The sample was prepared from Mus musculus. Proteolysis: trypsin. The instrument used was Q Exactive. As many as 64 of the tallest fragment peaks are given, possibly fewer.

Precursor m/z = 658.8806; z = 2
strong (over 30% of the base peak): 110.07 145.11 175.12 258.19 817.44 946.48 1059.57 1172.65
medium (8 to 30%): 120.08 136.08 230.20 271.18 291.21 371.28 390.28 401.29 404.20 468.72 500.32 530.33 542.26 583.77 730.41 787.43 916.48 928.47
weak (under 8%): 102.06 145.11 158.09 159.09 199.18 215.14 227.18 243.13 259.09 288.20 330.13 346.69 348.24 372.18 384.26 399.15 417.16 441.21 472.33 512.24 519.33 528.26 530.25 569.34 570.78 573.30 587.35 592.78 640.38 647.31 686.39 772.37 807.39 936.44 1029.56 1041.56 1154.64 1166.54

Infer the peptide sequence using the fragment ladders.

The precursor sits at m/z 658.8806 with charge 2+, so the neutral mass is 1315.747 Da.

y ladder (C-terminus first), start = water + proton (19.018):
y1 175.12: +156.10 = R
y2 288.20: +113.08 = L/I
y3 401.29: +113.09 = L/I
y4 530.33: +129.04 = E
y6 730.41: +200.08 = a mass that would fit A + E
y7 817.44: +87.03 = S
y8 946.48: +129.04 = E
y9 1059.57: +113.09 = L/I
How far from the last y ion to MH+? 257.18 = L/I with the terminal +144.10

The b series is read from the N-terminus and starts from a proton (1.007):
b1 258.19: +257.18 = L/I with the terminal +144.10
b2 371.28: +113.09 = L/I
b3 500.32: +129.04 = E
b4 587.35: +87.03 = S
b6 787.43: +200.08 = a mass that would fit A + E
b7 916.48: +129.05 = E
b8 1029.56: +113.08 = L/I
Beyond the last b ion, up to the whole peptide (MH+, less water): 269.18 = a mass that would fit L/I + R

Partial sequence: (itraq4)-LLES<200.08>ELLR. Read L as L or I.

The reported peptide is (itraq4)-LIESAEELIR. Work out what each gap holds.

200.08: AE, 200.080 by calculation
The whole peptide comes to 1315.747 Da, against 1315.747 measured.

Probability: 0.99
Labelled peaks: 102.06 (imm. E), 145.11 (intact tag), 158.09 (y1-17), 175.12 (y1), 199.18 (internal LI-28), 215.14 (internal IE-28), 227.18 (internal LI), 230.20 (a1), 243.13 (internal IE), 258.19 (b1), 259.09 (internal EE), 271.18 (y2-17), 288.20 (y2), 330.13 (internal AEE), 371.28 (b2), 372.18 (internal EEL), 384.26 (y3-17), 401.29 (y3), 417.16 (internal ESAE), 472.33 (a3), 500.32 (b3), 530.33 (y4), 569.34 (b4-18), 587.35 (b4), 640.38 (b5-18), 730.41 (y6), 787.43 (b6), 817.44 (y7), 916.48 (b7), 928.47 (y8-18), 946.48 (y8), 1029.56 (b8), 1041.56 (y9-18), 1059.57 (y9)